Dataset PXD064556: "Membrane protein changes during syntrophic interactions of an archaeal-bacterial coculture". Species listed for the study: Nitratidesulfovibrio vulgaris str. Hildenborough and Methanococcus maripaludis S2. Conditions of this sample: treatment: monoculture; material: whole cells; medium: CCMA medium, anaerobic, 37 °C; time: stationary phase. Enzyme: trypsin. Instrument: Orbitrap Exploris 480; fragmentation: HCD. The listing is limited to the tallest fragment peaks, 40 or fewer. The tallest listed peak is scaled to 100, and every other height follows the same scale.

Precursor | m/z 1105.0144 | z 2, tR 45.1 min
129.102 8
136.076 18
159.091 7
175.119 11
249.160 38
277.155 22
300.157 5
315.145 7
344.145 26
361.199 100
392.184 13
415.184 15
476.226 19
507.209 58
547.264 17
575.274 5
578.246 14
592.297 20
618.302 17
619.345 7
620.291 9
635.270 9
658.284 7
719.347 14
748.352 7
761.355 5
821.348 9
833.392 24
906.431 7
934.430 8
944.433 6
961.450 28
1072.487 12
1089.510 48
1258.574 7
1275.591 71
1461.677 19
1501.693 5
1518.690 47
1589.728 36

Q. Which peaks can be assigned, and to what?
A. 136.076 is imm(Y) | 159.091 is imm(W) | 175.119 is y1 | 249.160 is a2 | 277.155 is b2 | 300.157 is internal-DIA | 315.145 is internal-WQ | 344.145 is internal-IDD | 361.199 is y2 | 392.184 is b3 | 415.184 is internal-DDIA | 476.226 is y3 | 507.209 is b4 | 547.264 is y4 | 592.297 is a5 | 618.302 is y5 | 620.291 is b5 | 719.347 is y6 | 748.352 is b7 | 833.392 is y7 | 906.431 is a8 | 934.430 is b8 | 944.433 is y8-NH3 | 961.450 is y8 | 1072.487 is y9-NH3 | 1089.510 is y9 | 1275.591 is y10 | 1461.677 is y11 | 1518.690 is y12 | 1589.728 is y13

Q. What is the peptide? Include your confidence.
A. YIDDIAGWWQQNTAADWR
Probability correct: 0.99

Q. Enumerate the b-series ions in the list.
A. b2, b3, b4, b5, b7 and b8.

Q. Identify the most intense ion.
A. The m/z 361.199 peak is y2, meaning the last 2 residues (WR), charge 1+.